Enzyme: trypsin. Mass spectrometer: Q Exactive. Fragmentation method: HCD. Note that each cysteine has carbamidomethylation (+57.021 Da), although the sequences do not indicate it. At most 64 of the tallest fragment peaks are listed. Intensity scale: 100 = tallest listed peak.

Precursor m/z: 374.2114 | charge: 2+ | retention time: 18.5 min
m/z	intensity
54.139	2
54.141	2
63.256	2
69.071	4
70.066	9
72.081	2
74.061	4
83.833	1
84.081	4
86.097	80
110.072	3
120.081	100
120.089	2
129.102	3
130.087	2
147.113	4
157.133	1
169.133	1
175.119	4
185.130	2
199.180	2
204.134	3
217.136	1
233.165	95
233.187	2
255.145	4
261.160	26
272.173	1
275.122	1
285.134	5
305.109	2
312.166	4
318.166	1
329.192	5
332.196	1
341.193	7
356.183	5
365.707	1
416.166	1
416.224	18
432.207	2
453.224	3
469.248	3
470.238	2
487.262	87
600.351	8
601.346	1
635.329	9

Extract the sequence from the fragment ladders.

Converting the precursor at m/z 374.2114 (2+) to neutral mass gives 746.408 Da.

The y series is read from the C-terminus and starts from water plus a proton (19.018):
y1 175.119: +156.101 = R
y2 272.173: +97.054 = P
y3 329.192: +57.019 = G
y4 416.224: +87.032 = S
y5 487.262: +71.038 = A
y6 600.351: +113.089 = L/I
Delta mass, final y ion to intact peptide (MH+): 147.06 = F

With a proton (1.007) as the starting point, the b ladder from the N-terminus reads:
b2 261.160: +260.153 = possibly F + L/I
b3 332.196: +71.036 = A

The matched peptide reads FLASGPR and has a calculated mass of 746.408 Da. The ladders do not distinguish L from I.

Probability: 99%
Peak labels: 70.066 [P immonium], 86.097 [L/I immonium], 120.081 [F immonium], 157.133 [int. LA-CO], 175.119 [y(1)], 185.130 [int. LA], 233.165 [a(2)], 255.145 [y(2)-NH3], 261.160 [b(2)], 272.173 [y(2)], 312.166 [y(3)-NH3], 329.192 [y(3)], 332.196 [b(3)], 416.224 [y(4)], 469.248 [y(5)-H2O], 470.238 [y(5)-NH3], 487.262 [y(5)], 600.351 [y(6)]